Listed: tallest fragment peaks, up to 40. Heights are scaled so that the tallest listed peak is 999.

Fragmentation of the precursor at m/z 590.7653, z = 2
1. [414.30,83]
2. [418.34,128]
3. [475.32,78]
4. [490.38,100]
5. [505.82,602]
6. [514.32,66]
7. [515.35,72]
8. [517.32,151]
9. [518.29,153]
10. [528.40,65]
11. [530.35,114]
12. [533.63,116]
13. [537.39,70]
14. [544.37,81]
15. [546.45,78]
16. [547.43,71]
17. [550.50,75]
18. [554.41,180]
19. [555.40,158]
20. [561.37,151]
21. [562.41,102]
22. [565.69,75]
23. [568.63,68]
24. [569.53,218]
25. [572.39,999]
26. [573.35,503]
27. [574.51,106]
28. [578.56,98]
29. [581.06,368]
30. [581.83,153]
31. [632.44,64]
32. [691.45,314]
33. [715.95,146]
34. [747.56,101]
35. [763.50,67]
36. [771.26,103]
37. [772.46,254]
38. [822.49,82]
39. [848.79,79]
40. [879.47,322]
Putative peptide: GLMGMC[Propionamide]VNER (confidence 90%)
PTMs: propionamide on C6
Chemical formula: C46H81N15O15S3
Precursor error: -3.2 ppm
Share of listed intensity explained: 26%
Cleavages seen: 6 of 9
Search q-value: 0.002
From protein: Peptidyl-prolyl cis-trans isomerase FKBP10 (FKBP10, Q96AY3)
Location: 105-114
Precursor neutral mass: 1179.516 Da
Residues whose order the peaks leave open: G1-L2, N8-R10
Annotation: 418.34 = y3 | 490.38 = b5 | 505.82 = y8²⁺ | 517.32 = y4 | 691.45 = y5 | 763.50 = b7 | 822.49 = y6 | 879.47 = y7

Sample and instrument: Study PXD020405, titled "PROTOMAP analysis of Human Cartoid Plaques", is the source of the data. Origin (species): Homo sapiens. Sample conditions: material: carotid atherosclerotic plaque tissue; clinical group: carotid atherosclerosis; method: SDS-PAGE in-gel tryptic digest, label-free LC-MS/MS; fraction: gel band 7. The proteins were cleaved with trypsin. For these spectra the fragmentation method was CID. Fragment m/z values are accurate only to about 0.5.